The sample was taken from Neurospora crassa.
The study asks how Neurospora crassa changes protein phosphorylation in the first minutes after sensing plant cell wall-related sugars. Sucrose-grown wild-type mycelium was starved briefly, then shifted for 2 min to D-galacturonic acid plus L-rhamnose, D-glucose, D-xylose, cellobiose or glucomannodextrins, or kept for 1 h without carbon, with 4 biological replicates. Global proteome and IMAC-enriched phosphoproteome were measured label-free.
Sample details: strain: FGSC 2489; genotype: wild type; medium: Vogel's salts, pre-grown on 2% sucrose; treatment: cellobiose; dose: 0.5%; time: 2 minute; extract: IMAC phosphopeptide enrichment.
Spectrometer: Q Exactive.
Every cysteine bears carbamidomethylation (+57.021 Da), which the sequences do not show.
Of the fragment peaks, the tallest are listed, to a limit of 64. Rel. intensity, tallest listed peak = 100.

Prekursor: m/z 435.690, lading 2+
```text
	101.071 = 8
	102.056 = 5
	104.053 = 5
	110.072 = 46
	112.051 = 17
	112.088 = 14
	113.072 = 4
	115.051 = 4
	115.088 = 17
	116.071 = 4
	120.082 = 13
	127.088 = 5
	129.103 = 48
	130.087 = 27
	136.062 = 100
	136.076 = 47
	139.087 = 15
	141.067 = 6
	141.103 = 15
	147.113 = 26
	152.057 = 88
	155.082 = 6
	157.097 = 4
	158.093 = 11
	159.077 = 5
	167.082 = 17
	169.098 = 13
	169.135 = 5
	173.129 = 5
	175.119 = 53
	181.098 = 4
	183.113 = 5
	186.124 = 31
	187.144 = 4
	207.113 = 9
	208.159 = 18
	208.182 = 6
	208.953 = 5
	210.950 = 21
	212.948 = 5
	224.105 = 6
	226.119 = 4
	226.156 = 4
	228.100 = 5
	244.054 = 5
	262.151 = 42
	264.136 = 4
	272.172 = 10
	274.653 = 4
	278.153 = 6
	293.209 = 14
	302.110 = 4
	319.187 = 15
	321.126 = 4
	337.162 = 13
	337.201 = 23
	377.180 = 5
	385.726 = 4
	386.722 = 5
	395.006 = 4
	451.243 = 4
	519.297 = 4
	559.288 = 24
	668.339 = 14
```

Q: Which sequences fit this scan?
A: NVS(ph)IDSR - 0.99

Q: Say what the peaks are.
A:
  112.088 imm. R-NH3
  158.093 y1-NH3+
  175.119 y1+
  186.124 a2+
  262.151 y2+
  377.180 y3+
  559.288 y5-H3PO4+

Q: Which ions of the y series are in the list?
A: y1, y2 and y3.

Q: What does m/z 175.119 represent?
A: The signal at m/z 175.119 is annotated y1+: the last residue (R), charge 1+.